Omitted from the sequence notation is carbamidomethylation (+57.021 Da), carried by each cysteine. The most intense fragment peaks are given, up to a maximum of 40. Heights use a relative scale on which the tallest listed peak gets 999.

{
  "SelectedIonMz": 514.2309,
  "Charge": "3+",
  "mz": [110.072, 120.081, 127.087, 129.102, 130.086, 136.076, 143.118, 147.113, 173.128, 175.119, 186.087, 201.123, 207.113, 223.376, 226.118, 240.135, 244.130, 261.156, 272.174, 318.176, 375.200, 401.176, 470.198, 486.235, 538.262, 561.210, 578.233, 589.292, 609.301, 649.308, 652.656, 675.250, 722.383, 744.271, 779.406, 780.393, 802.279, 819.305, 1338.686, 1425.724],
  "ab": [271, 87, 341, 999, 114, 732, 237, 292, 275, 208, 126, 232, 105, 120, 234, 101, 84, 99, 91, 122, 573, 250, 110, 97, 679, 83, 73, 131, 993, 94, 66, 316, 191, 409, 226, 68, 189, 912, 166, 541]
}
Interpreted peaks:
m/z 129.102: y1-H2O
m/z 609.301: y6
m/z 819.305: b7
m/z 136.076: imm Y
m/z 538.262: y5
m/z 375.200: y4
m/z 744.271: b6-H2O
m/z 675.250: b5
m/z 147.113: y1
m/z 401.176: b3
m/z 779.406: y8
m/z 722.383: y7
m/z 802.279: b7-NH3
m/z 318.176: y3
m/z 130.086: y1-NH3
m/z 261.156: y2
m/z 244.130: y2-NH3
m/z 561.210: b4
ID: REDCNSGLAYGGNK
Certainty: confident, 99%
Elemental formula: C61H97N21O24S
Theoretical neutral mass: 1539.6736 Da
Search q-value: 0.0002

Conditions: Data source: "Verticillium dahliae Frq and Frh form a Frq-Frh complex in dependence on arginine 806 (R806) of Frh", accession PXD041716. Organism(s): Verticillium dahliae JR2. Sample conditions: strain: JR2; material: mycelium; medium: simulated xylem medium; time: 2 days; extract: GFP pull-down eluate. Proteins were proteolysed with trypsin. Acquisition was done on Q Exactive HF. Processing: isotope clusters collapsed and converted to charge 1; other peaks left as measured.